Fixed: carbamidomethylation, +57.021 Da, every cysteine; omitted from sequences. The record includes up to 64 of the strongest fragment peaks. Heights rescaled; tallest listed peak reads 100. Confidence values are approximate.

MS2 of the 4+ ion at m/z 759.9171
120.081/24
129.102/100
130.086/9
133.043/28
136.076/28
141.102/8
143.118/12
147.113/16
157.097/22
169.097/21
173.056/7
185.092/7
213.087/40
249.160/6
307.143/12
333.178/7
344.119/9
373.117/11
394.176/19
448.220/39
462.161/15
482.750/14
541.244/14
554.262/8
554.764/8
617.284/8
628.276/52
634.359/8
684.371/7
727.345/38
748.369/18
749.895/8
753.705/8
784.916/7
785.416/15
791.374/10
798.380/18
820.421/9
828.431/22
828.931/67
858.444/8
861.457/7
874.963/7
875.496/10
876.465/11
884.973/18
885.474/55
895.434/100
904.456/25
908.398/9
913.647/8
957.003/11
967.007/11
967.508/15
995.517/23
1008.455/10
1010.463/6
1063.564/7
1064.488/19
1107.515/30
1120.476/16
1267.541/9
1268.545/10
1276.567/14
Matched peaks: none
Top candidate: unknown
Neutral mass: 3035.639 Da

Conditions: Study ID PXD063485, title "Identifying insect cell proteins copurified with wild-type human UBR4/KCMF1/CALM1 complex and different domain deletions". The biological source of the sample is Trichoplusia ni. Sample conditions: strain: High Five cells; material: purified recombinant human UBR4/KCMF1/CALM1 complex with copurified insect proteins; extract: HisTrap affinity and size-exclusion purification. The protease used was trypsin. Fragmentation by HCD; spectra measured on Orbitrap Exploris 480.